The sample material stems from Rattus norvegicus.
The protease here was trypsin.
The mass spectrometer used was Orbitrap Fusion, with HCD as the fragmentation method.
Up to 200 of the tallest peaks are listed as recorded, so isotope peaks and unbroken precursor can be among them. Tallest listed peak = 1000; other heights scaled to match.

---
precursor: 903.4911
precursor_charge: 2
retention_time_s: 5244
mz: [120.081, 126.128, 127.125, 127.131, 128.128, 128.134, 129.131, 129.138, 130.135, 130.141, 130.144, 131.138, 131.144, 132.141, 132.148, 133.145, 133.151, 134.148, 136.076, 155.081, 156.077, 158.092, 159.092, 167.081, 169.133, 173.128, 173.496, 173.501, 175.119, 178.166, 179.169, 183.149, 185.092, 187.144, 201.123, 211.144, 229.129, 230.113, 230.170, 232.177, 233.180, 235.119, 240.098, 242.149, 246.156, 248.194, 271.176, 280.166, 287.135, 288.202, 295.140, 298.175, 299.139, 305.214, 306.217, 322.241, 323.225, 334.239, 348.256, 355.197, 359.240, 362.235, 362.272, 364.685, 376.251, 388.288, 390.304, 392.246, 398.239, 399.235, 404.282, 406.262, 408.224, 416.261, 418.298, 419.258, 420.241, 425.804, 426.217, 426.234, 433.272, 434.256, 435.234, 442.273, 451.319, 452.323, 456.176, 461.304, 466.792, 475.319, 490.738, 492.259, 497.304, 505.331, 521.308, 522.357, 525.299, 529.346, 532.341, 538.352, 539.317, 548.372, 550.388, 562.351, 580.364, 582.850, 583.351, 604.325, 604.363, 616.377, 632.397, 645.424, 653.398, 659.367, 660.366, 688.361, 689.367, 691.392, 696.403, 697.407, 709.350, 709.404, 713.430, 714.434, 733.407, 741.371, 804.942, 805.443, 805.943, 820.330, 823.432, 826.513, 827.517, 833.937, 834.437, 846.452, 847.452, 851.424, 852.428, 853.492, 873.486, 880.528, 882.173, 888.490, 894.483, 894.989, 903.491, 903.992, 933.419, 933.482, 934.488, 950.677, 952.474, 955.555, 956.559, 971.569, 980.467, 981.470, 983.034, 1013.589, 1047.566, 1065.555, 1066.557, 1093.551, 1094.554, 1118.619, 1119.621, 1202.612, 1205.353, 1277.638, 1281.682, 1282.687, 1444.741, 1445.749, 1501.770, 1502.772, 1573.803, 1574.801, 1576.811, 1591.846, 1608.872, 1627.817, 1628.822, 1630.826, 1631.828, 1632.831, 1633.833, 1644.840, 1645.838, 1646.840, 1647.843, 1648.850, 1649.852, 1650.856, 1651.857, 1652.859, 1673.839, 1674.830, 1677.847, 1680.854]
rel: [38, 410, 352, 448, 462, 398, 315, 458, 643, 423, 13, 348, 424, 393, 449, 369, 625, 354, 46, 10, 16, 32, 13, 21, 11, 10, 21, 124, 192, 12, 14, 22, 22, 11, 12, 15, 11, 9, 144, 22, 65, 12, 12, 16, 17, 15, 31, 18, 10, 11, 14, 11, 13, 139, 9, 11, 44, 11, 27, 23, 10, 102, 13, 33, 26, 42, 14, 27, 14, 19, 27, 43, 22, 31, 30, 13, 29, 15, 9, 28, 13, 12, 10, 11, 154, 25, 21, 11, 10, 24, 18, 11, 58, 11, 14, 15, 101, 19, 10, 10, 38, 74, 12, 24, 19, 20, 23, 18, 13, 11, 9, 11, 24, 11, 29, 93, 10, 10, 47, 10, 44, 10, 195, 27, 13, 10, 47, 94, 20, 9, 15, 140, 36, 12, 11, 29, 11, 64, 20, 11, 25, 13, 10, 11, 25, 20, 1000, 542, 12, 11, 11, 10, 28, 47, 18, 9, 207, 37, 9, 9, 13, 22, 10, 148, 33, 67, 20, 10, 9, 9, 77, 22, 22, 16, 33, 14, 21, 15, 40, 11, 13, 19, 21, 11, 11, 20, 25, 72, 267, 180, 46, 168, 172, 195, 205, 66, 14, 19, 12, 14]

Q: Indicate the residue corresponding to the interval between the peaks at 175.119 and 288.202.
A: Gap of 113.083 observed, consistent with residue mass 113.084 for leucine or isoleucine (L/I).

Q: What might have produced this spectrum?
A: [TMTpro]-GYYYEIPSIGAIR (prob. 0.99)

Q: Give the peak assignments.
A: reporter ion 126.128, reporter ion 127.125, reporter ion 127.131, reporter ion 128.128, reporter ion 128.134, reporter ion 129.131, reporter ion 129.138, reporter ion 130.135, reporter ion 130.141, reporter ion 130.144, reporter ion 131.138, reporter ion 131.144, reporter ion 132.141, reporter ion 132.148, reporter ion 133.145, reporter ion 133.151, reporter ion 134.148, immonium Y 136.076, y1-NH3 158.092, y1 175.119, IGA internal 242.149, y2-NH3 271.176, IPS-H2O internal 280.166, y2 288.202, IPS internal 298.175, cleaved tag 305.214, cleaved tag isotope 306.217, a1 334.239, PSIG internal 355.197, y3 359.240, b1 362.235, y4-NH3 399.235, y4 416.261, PSIGA internal 426.234, YYE internal 456.176, a2 497.304, b2 525.299, y5 529.346, PSIGAI internal 539.317, y6 616.377, a3 660.366, b3 688.361, b3 isotope 689.367, y7-NH3 696.403, y7-NH3 isotope 697.407, y7 713.430, y7 isotope 714.434, a4 823.432, y8 826.513, y8 isotope 827.517, b4 851.424, b4 isotope 852.428, precursor-H2O++ 894.483, precursor-H2O++ isotope 894.989, precursor++ 903.491, precursor++ isotope 903.992, a5 952.474, y9 955.555, y9 isotope 956.559, b5 980.467, b5 isotope 981.470, a6 1065.555, a6 isotope 1066.557, b6 1093.551, b6 isotope 1094.554, y10 1118.619, y10 isotope 1119.621, b8 1277.638, y11 1281.682, y11 isotope 1282.687, y12 1444.741, y12 isotope 1445.749

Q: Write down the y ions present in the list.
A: y1, y2, y3, y4, y5, y6, y7, y8, y9, y10, y11 and y12.

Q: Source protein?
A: Voltage-dependent calcium channel subunit alpha-2/delta-1 (Cacna2d1, P54290), residues 407 to 419.

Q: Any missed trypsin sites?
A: No, none.

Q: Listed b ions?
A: b1, b2, b3, b4, b5, b6 and b8.